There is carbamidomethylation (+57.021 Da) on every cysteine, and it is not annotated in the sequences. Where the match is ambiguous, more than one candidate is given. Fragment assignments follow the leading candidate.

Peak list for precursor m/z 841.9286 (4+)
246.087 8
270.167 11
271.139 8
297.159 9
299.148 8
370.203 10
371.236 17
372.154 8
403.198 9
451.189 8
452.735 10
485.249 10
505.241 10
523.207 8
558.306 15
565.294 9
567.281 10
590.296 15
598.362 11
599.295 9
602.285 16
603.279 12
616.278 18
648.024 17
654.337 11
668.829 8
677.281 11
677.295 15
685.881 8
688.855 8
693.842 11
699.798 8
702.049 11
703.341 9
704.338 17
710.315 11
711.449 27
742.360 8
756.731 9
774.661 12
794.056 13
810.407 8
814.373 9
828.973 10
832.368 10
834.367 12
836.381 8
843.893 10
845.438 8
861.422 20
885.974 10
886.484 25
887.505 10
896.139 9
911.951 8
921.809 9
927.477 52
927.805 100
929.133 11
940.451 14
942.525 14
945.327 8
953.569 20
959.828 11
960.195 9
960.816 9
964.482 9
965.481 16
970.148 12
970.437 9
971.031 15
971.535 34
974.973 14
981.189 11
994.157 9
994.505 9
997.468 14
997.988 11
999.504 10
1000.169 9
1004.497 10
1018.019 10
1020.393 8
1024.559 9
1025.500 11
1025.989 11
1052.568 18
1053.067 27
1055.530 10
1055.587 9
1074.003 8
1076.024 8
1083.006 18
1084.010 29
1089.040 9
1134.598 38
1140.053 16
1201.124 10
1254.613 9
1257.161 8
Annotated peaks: 685.88 y11++, 885.97 y15++, 942.53 y16++, 971.03 y17++, 1052.57 y18++, 702.05 y18+++, 927.48 y24+++, 965.48 y25+++, 271.14 b3, 370.20 b4, 567.28 b6-H2O, 836.38 b9-H2O, 927.81 y24+++ iso1, 971.54 y17++ iso1, 1053.07 y18++ iso1
Top candidate: GNVVTNPGDLMYYGIDATIKYSFQELIKSK, probability 0.90
Formula: C153H238N36O47S | Theoretical neutral mass: 3363.7061 Da | Bond coverage: 9 of 29 | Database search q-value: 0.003

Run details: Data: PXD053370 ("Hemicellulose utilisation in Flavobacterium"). Source organism: Flavobacterium sp. F52. Conditions of this sample: strain: DSM2064 (UW101); material: whole cells; medium: minimal A medium with xyloglucan. The digestion used trypsin. Instrument for these spectra: Orbitrap Fusion.